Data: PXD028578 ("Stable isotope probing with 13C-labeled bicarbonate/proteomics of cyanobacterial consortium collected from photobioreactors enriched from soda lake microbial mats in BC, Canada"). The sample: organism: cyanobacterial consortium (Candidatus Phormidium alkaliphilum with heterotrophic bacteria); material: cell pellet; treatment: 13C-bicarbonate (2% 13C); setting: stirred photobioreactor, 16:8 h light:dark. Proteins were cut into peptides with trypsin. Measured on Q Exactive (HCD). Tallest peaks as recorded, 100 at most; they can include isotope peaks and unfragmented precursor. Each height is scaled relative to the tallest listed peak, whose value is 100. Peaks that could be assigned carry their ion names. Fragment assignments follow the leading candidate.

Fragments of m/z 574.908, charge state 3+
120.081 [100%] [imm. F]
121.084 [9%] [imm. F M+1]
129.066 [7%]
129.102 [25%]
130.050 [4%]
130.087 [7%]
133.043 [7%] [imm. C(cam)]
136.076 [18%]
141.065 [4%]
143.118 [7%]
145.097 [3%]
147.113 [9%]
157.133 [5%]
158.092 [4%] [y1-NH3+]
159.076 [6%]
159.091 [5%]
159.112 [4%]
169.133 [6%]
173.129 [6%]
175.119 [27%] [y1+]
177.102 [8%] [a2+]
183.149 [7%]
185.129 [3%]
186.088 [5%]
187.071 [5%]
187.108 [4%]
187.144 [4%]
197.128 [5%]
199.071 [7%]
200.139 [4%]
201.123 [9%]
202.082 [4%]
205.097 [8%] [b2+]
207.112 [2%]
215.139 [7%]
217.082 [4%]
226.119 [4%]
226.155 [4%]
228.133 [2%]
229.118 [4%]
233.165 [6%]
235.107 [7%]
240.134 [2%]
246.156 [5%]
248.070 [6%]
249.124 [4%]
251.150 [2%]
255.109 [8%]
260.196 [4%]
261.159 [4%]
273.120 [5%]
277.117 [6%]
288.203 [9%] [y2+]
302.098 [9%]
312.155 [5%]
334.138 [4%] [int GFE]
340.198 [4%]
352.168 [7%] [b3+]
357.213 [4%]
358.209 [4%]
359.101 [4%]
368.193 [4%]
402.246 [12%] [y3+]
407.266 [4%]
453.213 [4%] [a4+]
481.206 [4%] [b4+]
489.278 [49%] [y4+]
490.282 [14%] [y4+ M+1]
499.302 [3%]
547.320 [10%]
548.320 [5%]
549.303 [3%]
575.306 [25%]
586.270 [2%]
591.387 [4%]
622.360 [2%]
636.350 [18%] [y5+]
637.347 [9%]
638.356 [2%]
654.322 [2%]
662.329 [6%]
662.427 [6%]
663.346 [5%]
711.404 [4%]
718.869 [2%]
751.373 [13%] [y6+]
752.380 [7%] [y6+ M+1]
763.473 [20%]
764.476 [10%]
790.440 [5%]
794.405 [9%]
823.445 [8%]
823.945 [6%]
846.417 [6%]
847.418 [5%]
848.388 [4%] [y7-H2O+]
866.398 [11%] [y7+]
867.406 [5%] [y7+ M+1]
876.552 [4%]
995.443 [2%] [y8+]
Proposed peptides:
1. FGFESC(+57.02)EDDFSNLR (prob. 99%)
Matched intensity: 41%
Bond coverage: 11 of 13
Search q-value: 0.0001
Observed mass: 1721.702 Da